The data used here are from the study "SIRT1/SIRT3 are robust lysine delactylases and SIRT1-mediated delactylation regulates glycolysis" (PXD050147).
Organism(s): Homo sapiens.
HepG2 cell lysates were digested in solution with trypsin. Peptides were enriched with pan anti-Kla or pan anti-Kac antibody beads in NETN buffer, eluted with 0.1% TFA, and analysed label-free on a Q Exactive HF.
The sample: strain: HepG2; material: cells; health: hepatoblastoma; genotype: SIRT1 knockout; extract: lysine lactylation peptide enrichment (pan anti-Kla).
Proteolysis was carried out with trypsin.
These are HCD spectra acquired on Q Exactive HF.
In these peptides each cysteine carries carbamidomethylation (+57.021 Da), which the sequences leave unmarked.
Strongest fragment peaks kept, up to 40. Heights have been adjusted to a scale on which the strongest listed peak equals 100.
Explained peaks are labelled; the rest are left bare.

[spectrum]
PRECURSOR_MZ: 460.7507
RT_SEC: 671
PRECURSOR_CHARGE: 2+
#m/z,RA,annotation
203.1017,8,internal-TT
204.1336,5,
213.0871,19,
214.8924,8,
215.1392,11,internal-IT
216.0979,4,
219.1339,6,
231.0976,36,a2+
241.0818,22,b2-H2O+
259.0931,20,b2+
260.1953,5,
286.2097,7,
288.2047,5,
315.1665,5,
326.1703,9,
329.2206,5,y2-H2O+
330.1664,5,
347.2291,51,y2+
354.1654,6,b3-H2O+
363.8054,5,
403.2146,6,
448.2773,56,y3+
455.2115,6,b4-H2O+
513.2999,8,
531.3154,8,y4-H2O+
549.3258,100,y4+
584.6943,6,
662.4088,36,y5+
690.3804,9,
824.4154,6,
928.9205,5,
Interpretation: EEITTK[Lactyl]K
Assignment confidence: weak
Also possible: EEITTKK[Lactyl] - very weak
The peaks do not settle the modification site.
Neutral mass: 919.487 Da